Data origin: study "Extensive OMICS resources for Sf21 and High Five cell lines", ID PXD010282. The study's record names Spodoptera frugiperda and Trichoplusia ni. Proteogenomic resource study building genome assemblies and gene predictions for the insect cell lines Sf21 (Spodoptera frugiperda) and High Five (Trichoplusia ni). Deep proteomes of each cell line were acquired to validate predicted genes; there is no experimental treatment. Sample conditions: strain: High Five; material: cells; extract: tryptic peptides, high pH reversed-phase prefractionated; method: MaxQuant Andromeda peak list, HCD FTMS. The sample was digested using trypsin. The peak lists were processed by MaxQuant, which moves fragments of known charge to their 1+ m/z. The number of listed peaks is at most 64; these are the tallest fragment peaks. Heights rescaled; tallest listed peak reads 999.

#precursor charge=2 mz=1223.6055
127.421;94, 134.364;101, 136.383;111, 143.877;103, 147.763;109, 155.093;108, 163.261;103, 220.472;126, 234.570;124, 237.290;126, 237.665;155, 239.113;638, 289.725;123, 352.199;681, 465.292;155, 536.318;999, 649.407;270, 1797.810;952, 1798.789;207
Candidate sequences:
- THLLAIPDDDTEYDLSTNTLAK, weak
Precursor neutral mass: 2445.196 Da
Interpreted peaks:
b5: 536.318
y16: 1797.810
b3: 352.199
b2: 239.113
b6: 649.407